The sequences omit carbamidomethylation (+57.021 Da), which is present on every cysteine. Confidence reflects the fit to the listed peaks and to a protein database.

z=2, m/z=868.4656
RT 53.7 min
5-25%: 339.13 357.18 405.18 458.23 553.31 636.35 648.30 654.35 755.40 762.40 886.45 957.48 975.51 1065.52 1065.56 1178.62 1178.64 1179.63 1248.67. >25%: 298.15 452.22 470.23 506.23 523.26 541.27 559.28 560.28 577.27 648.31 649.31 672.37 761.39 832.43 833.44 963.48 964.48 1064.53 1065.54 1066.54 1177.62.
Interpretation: TTLTAAITMALAATGNSK (prob. 0.99)
PTMs: none
Chemical formula: C73H130N20O26S
Intensity explained: 65%
Bonds covered: 10 of 17
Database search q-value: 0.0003
Protein match: Elongation factor Tu, chloroplastic (tufA, P02991)
Position in protein: 26-43
Ion assignments:
1064.53	y(11)
648.31	y(7)
559.28	b(6)
506.23	y(5)
541.27	b(6)-18
761.39	y(8)
577.27	y(6)
298.15	b(3)-18
470.23	b(5)-18
832.43	y(9)
963.48	y(10)
1177.62	y(12)
672.37	b(7)
405.18	y(4)
755.40	b(8)-18
975.51	b(10)
654.35	b(7)-18
886.45	b(9)-18
957.48	b(10)-18
1248.67	y(13)
1178.62	y(12) isotope
762.40	y(8) isotope
1065.52	y(11) isotope

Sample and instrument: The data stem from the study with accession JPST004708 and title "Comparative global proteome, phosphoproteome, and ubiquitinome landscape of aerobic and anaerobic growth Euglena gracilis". Sample origin: Euglena gracilis. Conditions of this sample: strain: NIES-48; material: cells; treatment: anaerobic (sealed, dark, no shaking, 2 days); medium: nitrogen-free modified Cramer-Myers medium pH 3.5; extract: K-epsilon-GG ubiquitin remnant peptide enrichment; method: timsTOF HT, 60 min gradient, DDA. Proteolysis: trypsin. Expect fragment mass errors of up to 0.5 m/z.